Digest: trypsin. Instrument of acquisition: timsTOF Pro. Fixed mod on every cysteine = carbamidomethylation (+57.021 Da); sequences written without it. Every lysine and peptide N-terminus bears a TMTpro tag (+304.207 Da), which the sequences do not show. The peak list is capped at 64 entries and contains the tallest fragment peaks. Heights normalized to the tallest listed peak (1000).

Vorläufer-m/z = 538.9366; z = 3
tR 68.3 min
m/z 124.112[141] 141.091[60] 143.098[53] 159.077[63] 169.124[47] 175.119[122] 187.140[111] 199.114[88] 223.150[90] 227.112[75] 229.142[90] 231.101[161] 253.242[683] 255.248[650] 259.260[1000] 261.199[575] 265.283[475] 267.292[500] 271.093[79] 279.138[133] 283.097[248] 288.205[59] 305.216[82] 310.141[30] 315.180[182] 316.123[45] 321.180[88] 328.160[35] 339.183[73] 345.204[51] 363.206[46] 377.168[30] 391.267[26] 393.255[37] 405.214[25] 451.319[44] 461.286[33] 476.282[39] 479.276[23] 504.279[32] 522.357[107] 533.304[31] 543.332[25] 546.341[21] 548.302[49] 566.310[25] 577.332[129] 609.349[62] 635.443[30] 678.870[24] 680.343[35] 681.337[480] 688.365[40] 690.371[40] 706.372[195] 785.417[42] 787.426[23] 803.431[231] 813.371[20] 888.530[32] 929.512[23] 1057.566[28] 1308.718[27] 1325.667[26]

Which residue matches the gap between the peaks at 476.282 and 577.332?
Spacing 101.050 -> threonine (T), residue mass 101.048.

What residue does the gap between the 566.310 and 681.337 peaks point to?
The peaks are 115.027 apart, matching aspartate (D) with residue mass 115.027.

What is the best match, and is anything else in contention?
1. SSSDMPETITSR [0.99]

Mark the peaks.
681.337 = b4, 803.431 = y7, 706.372 = y6, 577.332 = y5, 175.119 = y1, 305.216 = cleaved tag, 548.302 = b3-H2O, 785.417 = y7-H2O, 688.365 = y6-H2O, 476.282 = y4, 566.310 = b3, 479.276 = b2

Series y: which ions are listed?
y1, y4, y5, y6 and y7.